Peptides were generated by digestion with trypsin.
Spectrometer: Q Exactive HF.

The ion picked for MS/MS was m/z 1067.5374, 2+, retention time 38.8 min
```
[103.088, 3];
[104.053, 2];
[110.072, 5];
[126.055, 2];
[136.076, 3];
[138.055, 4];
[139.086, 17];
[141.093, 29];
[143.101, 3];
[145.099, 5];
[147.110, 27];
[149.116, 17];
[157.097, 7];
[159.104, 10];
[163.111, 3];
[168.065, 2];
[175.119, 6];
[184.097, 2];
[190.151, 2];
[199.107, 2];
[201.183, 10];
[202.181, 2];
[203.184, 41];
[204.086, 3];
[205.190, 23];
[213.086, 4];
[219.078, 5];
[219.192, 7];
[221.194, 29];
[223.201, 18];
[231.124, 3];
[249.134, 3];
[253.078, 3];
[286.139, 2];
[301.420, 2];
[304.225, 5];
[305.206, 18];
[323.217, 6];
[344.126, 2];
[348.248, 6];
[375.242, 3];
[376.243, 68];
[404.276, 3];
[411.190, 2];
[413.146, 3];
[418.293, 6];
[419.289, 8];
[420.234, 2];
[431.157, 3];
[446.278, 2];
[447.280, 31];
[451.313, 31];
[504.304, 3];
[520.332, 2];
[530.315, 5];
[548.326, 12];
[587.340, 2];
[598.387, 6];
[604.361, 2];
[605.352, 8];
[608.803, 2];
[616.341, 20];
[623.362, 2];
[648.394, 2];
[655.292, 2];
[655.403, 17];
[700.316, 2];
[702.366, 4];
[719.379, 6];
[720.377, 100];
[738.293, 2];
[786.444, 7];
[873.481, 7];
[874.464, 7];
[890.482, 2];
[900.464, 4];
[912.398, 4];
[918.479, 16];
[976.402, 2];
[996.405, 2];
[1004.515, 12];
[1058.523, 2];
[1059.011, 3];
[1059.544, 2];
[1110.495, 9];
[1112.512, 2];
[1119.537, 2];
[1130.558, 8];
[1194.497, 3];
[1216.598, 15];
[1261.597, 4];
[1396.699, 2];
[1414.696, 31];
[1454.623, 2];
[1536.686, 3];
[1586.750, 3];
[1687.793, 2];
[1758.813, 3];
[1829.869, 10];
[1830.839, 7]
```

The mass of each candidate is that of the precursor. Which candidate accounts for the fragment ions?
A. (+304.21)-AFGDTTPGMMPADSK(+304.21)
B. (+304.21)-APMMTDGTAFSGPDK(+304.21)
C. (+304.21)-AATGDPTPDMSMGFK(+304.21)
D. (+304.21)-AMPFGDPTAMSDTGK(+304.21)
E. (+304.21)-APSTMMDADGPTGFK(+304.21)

Pick C, (+304.21)-AATGDPTPDMSMGFK(+304.21).

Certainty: firm, 99%
Marked peaks: 104.05 (M immonium), 199.11 (internal PT), 213.09 (internal DP), 219.08 (internal MS), 344.13 (internal PDM), 348.25 (a1), 376.24 (b1), 419.29 (a2), 431.16 (internal PDMS), 447.28 (b2), 451.31 (y1), 520.33 (a3), 530.32 (b3-H2O), 548.33 (b3), 587.34 (b4-H2O), 598.39 (y2), 605.35 (b4), 608.80 (y8++), 655.40 (y3), 702.37 (b5-H2O), 720.38 (b5), 786.44 (y4), 873.48 (y5), 890.48 (a7), 900.46 (b7-H2O), 918.48 (b7), 1004.52 (y6), 1058.52 (precursor-H2O++), 1059.01 (precursor-NH3++), 1119.54 (y7), 1130.56 (b9), 1216.60 (y8), 1261.60 (b10), 1396.70 (y10-H2O), 1414.70 (y10), 1536.69 (b13), 1586.75 (y12), 1687.79 (y13), 1758.81 (y14)